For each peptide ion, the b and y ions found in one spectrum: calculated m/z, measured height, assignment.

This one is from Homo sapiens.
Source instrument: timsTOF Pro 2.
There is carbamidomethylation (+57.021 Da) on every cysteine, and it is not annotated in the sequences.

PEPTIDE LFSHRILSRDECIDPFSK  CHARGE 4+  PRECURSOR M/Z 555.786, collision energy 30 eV
381.213;43 <y3>
478.266;100 <y4>
613.344;62 <b10++>
641.352;31 <b5>
677.309;5 <y11++>
757.880;49 <b12++>
867.520;36 <b7>
868.443;23 <y14++>
871.936;19 <b14++>

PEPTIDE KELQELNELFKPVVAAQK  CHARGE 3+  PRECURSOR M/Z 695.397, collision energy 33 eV
258.145;82 <b2>
371.229;51 <b3>
417.246;58 <y4>
516.314;44 <y5>
550.845;71 <y10++>
615.366;68 <y11++>
615.382;60 <y6>
622.830;16 <b10++>
712.435;100 <y7>
728.930;80 <y13++>
735.404;58 <b12++>
741.414;32 <b6>
784.938;50 <b13++>
793.451;85 <y14++>
840.530;31 <y8>
855.457;37 <b7>
857.480;57 <y15++>
869.991;6 <b15++>
914.022;62 <y16++>
969.538;68 <b17++>
978.544;61 <y17++>
984.500;36 <b8>
987.599;60 <y9>
1097.584;66 <b9>
1100.683;55 <y10>
1244.652;21 <b10>
1343.768;29 <y12>
1372.747;18 <b11>

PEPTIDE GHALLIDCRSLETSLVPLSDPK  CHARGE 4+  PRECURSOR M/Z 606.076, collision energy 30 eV
328.684;71 <y6++>
379.209;100 <b4>
446.225;43 <y4>
492.293;73 <b5>
518.771;42 <b9++>
559.309;47 <y5>
562.287;75 <b10++>
593.322;24 <y11++>
605.377;52 <b6>
618.830;79 <b11++>
656.361;57 <y6>
683.351;67 <b12++>
720.404;44 <b7>
733.875;25 <b13++>
755.430;12 <y7>
777.391;56 <b14++>
833.933;63 <b15++>
883.467;54 <b16++>
1385.752;8 <y13>

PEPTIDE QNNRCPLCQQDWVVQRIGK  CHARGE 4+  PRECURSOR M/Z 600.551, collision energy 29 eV
337.145;64 <b5++>
350.727;12 <y6++>
385.672;70 <b6++>
400.261;63 <y7++>
473.319;10 <y4>
493.301;52 <y8++>
513.253;56 <b4>
550.814;70 <y9++>
586.258;73 <b9++>
601.378;44 <y5>
614.844;56 <y10++>
650.288;63 <b10++>
673.283;67 <b5>
678.873;63 <y11++>
700.446;77 <y6>
707.801;100 <b11++>
758.888;65 <y12++>
770.336;22 <b6>
799.515;65 <y7>
815.430;59 <y13++>
850.375;35 <b13++>
863.956;42 <y14++>
883.420;39 <b7>
985.594;41 <y8>
1100.621;46 <y9>
1228.680;21 <y10>